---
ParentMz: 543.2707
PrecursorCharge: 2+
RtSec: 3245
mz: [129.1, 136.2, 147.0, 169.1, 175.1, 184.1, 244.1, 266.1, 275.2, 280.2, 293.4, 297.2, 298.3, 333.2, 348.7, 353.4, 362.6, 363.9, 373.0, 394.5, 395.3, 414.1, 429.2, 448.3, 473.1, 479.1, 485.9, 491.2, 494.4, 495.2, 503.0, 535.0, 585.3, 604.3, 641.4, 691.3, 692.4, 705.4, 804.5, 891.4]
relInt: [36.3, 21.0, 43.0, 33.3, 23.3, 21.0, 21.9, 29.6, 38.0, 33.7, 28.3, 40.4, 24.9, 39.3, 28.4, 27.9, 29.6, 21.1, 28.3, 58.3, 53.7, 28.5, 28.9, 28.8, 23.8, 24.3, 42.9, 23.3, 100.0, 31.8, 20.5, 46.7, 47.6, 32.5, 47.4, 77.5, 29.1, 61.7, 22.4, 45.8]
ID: S(+79.97)NLSLTDKK - very high, 99%
Formula: C42H77N12O19P; Mass error: +9.5 ppm; Intensity explained: 34%; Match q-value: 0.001; From protein: Maintenance of telomere capping protein 1 (MTC1, P47018); Organism: Saccharomyces cerevisiae; Order not shown by the fragments: S1-N2, T6-D7
Peak labels: 494.4 = p-H3PO4(2+); 691.3 = y6; 147.0 = y1; 297.2 = b3-H3PO4; 275.2 = y2; 129.1 = y1-H2O; 604.3 = y5; 692.4 = y6+i; 473.1 = y4-H2O; 491.2 = y4; 804.5 = y7; 184.1 = b2-H3PO4

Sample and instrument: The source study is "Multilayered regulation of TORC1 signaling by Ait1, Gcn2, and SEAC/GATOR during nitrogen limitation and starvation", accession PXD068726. Sample species: Saccharomyces cerevisiae. The digesting enzyme was trypsin. Instrument for these spectra: Orbitrap Fusion Lumos. Fragment masses are of low resolution, good to about 0.5 m/z.